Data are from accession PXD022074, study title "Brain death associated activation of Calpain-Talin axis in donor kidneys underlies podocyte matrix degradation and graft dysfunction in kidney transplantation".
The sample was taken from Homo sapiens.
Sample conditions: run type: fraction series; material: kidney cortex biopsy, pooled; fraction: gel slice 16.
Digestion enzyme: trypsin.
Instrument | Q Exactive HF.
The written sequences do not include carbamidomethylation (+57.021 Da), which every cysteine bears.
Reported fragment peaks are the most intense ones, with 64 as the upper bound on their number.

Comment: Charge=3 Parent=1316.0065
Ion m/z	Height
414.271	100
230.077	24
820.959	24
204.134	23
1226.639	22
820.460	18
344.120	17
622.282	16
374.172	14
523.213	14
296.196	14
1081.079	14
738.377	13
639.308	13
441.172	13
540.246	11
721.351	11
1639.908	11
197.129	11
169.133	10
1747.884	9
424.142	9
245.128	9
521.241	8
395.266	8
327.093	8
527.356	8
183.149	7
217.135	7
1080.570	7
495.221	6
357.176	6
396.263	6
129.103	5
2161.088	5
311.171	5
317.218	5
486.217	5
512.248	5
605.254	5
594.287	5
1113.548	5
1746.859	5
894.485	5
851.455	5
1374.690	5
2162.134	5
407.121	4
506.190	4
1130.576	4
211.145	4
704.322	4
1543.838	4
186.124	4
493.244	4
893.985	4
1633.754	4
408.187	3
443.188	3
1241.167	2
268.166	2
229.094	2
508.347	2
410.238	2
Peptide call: DNNPVVVLENELMYGVPFEFPPEAQSKDFLIPIGK
Assignment confidence: 90%
Close rivals: none in contention
Modifications: none
Chemical formula: C183H277N41O54S
Protein match: Pyruvate dehydrogenase E1 component subunit beta, mitochondrial (PDHB, P11177)
Location: 193-227
Protein's organism: Homo sapiens
Observed mass: 3944.998 Da
Residues the ladder does not order: D1-N2, E9-V16, P17-E19, P21-L30, G34-K35
Explained peaks:
y1-H2O: 129.103
internal PV-CO: 169.133
internal IP-CO: 183.149
y2-H2O: 186.124
internal PV: 197.129
y2: 204.134
internal IP: 211.145
internal PF-CO: 217.135
internal NN: 229.094
b2: 230.077
internal PF: 245.128
internal PIG: 268.166
internal PVV: 296.196
internal NPV: 311.171
y3: 317.218
b3-NH3: 327.093
b3: 344.120
internal LEN: 357.176
internal ELM: 374.172
internal PVVV: 395.266
y4-H2O: 396.263
internal NPVV: 410.238
y4: 414.271
b4-NH3: 424.142
b4: 441.172
internal LENE: 486.217
internal PVVVL: 508.347
a5: 512.248
internal PFEF: 521.241
b5-NH3: 523.213
y5: 527.356
b5: 540.246
b6-NH3: 622.282
b6: 639.308
b7-NH3: 721.351
b7: 738.377
y15 2+: 820.460
y15 2+ 13C: 820.959
b8: 851.455
y16 2+: 893.985
y16 2+ 13C: 894.485
y19 2+: 1080.570
y19 2+ 13C: 1081.079
y15: 1639.908